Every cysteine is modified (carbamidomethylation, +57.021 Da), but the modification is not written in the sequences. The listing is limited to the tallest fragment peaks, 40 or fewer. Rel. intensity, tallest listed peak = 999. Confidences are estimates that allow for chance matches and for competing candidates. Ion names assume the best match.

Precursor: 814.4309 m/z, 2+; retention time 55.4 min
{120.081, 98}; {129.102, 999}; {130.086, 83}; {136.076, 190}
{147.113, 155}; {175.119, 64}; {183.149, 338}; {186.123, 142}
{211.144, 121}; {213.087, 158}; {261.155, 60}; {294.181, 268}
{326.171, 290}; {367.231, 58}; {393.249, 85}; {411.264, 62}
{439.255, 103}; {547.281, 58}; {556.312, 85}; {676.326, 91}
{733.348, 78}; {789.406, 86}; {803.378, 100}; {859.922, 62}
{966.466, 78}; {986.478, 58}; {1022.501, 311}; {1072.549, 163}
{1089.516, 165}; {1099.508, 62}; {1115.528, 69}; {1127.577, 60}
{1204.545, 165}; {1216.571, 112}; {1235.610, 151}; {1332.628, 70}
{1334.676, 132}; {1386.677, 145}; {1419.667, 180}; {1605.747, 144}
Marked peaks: 147.113 y1 | 294.181 y2 | 393.249 y3 | 556.312 y4 | 986.478 y8 | 1115.528 y9 | 1216.571 y10 | 1386.677 y12 | 1072.549 b10 | 1235.610 b11 | 1334.676 b12 | 129.102 y1-18 | 130.086 y1-17 | 120.081 imm(F) | 136.076 imm(Y)
Possible sequences:
1. KLGLTEEDSVYVFK, 99%
Modifications: none
Molecular formula: C75H118N16O24
Monoisotopic mass: 1626.8505 Da
Error: -2.0 ppm
Bonds covered: 8 of 13
Observed mass: 1626.847 Da
Order not shown by the fragments: K1-L2, G3-L4, E7-V10
Another precursor seems to contribute: GKPIPDIIWSKDGNELEETAAR, 3+, precursor 813.76. Ions: 175.119 y1 | 186.123 b2 | 547.281 y5 | 676.326 y6 | 789.406 y7 | 1089.516 y10 | 1204.545 y11 | 1332.628 y12 | 1419.667 y13 | 1605.747 y14

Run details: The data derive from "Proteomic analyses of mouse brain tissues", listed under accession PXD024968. Species of origin: Mus musculus. The proteins underwent trypsin digestion. Mass spectrometer: Q Exactive HF. Fragmentation method: HCD.